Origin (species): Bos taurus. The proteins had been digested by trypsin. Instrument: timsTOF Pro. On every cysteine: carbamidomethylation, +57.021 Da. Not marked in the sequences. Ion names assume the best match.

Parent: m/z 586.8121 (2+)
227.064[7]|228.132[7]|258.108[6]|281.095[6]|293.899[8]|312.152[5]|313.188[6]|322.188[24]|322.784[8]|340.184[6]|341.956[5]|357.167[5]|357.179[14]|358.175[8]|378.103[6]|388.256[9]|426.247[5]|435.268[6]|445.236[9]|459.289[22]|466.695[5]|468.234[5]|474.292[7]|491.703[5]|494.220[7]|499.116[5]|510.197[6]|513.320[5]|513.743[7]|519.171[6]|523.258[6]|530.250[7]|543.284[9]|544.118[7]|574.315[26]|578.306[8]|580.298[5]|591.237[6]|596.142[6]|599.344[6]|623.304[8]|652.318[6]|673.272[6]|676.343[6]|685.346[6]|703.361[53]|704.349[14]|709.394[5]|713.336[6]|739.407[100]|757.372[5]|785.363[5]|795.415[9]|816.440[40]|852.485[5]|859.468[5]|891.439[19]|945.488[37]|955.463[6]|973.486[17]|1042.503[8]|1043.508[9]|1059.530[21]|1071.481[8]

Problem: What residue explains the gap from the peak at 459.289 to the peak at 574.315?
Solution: The step is 115.026; aspartate (D) has residue mass 115.027 and matches it.

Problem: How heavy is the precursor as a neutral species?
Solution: That works out to 1171.610 Da: (m/z − 1.00728) × 2.

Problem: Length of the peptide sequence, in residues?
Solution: Residue count: 10.

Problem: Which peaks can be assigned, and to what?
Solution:
m/z 388.256: y3 +LQK
m/z 459.289: y4 +A
m/z 574.315: y5 +D
m/z 703.361: y6 +E
m/z 816.440: y7 +L
m/z 945.488: y8 +E
m/z 1059.530: y9 +N
m/z 228.132: b2 +LN
m/z 357.179: b3 +E
m/z 785.363: b7
m/z 685.346: y6-H2O
m/z 1042.503: y9-NH3
m/z 757.372: a7
m/z 578.306: p-NH3(2+)
m/z 313.188: ALQ internal
m/z 1043.508: y9-NH3+i

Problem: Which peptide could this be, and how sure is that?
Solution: LNELEDALQK - firm, 99%
Another precursor seems to contribute: ALHIPEQLPR, 2+, precursor 587.34. Ions: b3 322.188, b4 435.268, y6 739.407, y7 852.485